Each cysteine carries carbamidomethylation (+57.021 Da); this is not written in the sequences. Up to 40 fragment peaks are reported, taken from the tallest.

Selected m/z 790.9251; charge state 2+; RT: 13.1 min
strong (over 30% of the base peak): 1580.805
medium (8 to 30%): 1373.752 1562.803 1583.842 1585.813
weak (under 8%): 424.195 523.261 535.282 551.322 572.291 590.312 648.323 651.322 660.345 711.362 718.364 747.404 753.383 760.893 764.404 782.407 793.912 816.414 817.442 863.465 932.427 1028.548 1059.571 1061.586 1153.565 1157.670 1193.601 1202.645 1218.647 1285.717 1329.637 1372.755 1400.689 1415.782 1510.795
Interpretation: AHSQVQLVQSGAEVK, probability 0.99
Modified residues: none; Chemical formula: C67H113N21O23; Bond coverage: 8 of 14; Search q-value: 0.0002; Measured neutral mass: 1579.836 Da; Order taken from the database: A1-H2, S10-K15
Assignments: 424.195 [b4], 523.261 [b5], 590.312 [y6], 651.322 [b6], 718.364 [y7], 764.404 [b7], 782.407 [precursor-NH3(2+)], 817.442 [y8], 863.465 [b8], 1157.670 [y11], 1285.717 [y12], 1372.755 [y13]

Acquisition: The origin of the sample is Homo sapiens. The digesting enzyme was trypsin. The instrument in this experiment was maXis.